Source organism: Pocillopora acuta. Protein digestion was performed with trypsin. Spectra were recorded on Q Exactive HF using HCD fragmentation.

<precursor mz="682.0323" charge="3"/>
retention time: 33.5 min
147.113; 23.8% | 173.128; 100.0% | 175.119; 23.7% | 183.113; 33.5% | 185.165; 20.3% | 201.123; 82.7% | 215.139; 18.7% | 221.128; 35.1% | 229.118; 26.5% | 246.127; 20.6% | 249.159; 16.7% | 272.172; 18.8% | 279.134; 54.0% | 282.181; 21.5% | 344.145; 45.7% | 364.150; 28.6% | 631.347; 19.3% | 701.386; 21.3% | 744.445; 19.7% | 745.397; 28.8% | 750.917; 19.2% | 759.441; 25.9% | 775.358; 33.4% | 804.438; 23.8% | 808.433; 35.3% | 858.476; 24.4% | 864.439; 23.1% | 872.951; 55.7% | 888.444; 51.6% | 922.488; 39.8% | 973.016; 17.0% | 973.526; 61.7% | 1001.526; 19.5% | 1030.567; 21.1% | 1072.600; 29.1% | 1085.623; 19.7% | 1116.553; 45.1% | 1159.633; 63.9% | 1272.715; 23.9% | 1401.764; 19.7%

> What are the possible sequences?
#1 VTVEDVELSVVDKEQNIK (confidence 99%)

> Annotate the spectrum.
| m/z | ion |
|---|---|
| 147.113 | y1 |
| 173.128 | a2 |
| 183.113 | b2-H2O |
| 201.123 | b2 |
| 229.118 | internal-VE |
| 282.181 | b3-H2O |
| 344.145 | internal-VED |
| 631.347 | y5 |
| 701.386 | y12 2+ |
| 750.917 | y13 2+ |
| 759.441 | y6 |
| 808.433 | y14 2+ |
| 864.439 | y15-NH3 2+ |
| 872.951 | y15 2+ |
| 922.488 | y16 2+ |
| 973.016 | y17 2+ |
| 973.526 | y8 |
| 1072.600 | y9 |
| 1159.633 | y10 |
| 1272.715 | y11 |
| 1401.764 | y12 |